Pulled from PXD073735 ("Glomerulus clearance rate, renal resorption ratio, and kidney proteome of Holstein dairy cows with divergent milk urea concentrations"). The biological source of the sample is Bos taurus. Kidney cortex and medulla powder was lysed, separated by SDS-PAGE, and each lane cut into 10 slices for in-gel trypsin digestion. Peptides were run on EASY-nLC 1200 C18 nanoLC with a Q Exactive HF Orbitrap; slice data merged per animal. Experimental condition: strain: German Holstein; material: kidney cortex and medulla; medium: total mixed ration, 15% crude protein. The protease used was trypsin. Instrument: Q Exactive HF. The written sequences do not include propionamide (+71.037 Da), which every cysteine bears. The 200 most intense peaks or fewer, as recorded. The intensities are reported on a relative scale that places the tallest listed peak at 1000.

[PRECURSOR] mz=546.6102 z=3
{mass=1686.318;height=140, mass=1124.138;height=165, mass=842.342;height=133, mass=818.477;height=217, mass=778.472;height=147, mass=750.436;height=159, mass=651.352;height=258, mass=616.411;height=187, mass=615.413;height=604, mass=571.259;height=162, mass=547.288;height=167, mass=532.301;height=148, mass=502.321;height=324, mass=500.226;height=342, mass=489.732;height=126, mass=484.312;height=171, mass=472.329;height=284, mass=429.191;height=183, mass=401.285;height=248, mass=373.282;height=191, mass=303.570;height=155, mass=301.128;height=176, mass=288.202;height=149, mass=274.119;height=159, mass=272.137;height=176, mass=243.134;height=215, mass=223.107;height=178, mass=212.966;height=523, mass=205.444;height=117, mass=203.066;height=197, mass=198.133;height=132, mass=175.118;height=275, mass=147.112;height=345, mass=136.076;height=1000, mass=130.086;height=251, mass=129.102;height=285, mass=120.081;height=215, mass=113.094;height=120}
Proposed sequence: YHQAASDSYLELLK (confident)
Modified residues: none
Monoisotopic mass: 1636.8097 Da
Backbone bonds with an ion: 9 of 13
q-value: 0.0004
Fragment assignments: y1-18 at 129.102, y1-17 at 130.086, imm. Y at 136.076, y1 at 147.112, internal SD at 203.066, internal LE at 243.134, b2 at 301.128, y3 at 373.282, b3 at 429.191, y4-18 at 484.312, b4 at 500.226, y4 at 502.321, b5 at 571.259, y5 at 615.413, y5 isotope at 616.411, y6 at 778.472, b8-18 at 842.342